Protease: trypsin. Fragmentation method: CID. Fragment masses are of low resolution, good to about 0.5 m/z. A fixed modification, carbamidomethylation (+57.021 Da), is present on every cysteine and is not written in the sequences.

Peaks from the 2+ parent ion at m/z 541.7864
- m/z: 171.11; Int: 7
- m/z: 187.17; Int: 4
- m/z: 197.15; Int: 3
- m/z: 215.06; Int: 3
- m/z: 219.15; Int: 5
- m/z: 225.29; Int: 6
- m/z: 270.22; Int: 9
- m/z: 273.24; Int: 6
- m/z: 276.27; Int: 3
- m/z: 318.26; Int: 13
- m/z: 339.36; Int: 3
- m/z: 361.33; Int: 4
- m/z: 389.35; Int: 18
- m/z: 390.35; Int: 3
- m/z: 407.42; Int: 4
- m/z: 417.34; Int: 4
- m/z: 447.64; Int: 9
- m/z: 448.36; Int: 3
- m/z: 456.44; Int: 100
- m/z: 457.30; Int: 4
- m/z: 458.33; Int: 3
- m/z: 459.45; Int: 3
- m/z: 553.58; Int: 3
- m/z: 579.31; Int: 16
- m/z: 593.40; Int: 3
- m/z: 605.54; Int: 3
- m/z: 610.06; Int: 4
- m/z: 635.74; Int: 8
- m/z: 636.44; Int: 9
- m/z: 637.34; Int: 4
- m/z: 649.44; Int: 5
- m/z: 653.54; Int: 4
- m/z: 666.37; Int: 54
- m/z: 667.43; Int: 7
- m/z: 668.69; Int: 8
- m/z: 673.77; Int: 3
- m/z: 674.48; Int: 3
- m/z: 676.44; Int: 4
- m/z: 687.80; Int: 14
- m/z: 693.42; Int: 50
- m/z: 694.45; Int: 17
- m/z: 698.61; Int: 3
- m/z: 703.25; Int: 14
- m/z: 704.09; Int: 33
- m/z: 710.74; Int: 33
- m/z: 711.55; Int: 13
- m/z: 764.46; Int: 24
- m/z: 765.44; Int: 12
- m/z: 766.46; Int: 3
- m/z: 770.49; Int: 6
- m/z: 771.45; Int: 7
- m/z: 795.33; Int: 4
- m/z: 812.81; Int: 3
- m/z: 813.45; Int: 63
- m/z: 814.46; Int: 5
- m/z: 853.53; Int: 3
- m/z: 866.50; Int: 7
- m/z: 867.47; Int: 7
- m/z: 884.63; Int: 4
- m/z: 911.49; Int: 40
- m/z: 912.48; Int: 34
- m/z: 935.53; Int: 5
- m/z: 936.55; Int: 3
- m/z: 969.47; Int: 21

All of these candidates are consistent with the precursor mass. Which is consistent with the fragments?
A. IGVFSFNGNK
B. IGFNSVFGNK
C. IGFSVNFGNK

(A)
b and y ion matches: 13 for A, 7 for B and 9 for C.

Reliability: almost certain, 99%
Interpreted peaks:
318.26 y3
579.31 y5
666.37 y6
813.45 y7
912.48 y8
969.47 y9
171.11 b2
270.22 b3
417.34 b4
765.44 b7
795.33 y7-H2O
389.35 a4
667.43 y6 iso1
766.46 b7 iso1
814.46 y7 iso1